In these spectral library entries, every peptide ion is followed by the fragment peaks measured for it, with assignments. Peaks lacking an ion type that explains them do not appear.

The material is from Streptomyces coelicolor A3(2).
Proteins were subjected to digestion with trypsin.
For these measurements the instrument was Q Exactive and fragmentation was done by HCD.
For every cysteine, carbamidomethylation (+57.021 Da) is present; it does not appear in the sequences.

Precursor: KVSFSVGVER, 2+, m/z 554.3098
102.055/5 = immonium E
112.086/4 = immonium R-NH3
120.080/22 = immonium F
158.091/5 = y1-NH3+
175.117/38 = y1+
207.111/13 = int. SF-CO
210.159/5 = b2-H2O+
211.142/9 = b2-NH3+
228.168/4 = b2+
235.106/5 = int. SF
244.128/8 = int. SVG
286.151/5 = y2-H2O+
443.220/4 = y4-NH3+
460.245/11 = y4+
646.346/17 = y6+
793.412/11 = y7+
862.425/4 = y8-H2O+
880.446/100 = y8+
979.516/32 = y9+
How sure: secure

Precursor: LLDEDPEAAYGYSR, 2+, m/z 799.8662
136.075/9 = immonium Y
175.117/8 = y1+
199.106/8 = int. PE-CO
199.179/50 = a2+
201.122/6 = int. LD-CO
217.080/7 = int. DE-CO
227.100/10 = int. PE
227.173/18 = b2+
229.116/9 = int. LD
245.075/16 = int. DE
262.149/4 = y2+
298.138/11 = int. PEA
342.091/4 = int. DED-H2O
342.129/3 = int. EDP
342.199/12 = b3+
358.159/3 = int. LDE
360.101/13 = int. DED
369.174/5 = int. PEAA
425.208/2 = y3+
473.183/6 = int. LDED
482.231/15 = y4+
507.237/4 = y9++
645.292/15 = y5+
716.331/18 = y6+
787.364/22 = y7+
916.406/7 = y8+
995.454/3 = y9-H2O+
996.443/5 = y9-NH3+
1013.460/100 = y9+
1128.490/11 = y10+
1257.518/5 = y11+
1372.562/8 = y12+
How sure: secure

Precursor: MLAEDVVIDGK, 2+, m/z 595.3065
104.053/29 = immonium M
129.101/71 = y1-H2O+
130.085/21 = y1-NH3+
147.112/22 = y1+
186.122/16 = y2-H2O+
187.106/17 = y2-NH3+
204.133/83 = y2+
217.135/100 = a2+
245.130/22 = b2+
316.111/25 = int. AED
319.158/41 = y3+
415.179/17 = int. AEDV
432.242/32 = y4+
531.310/15 = y5+
945.485/18 = y9+
How sure: secure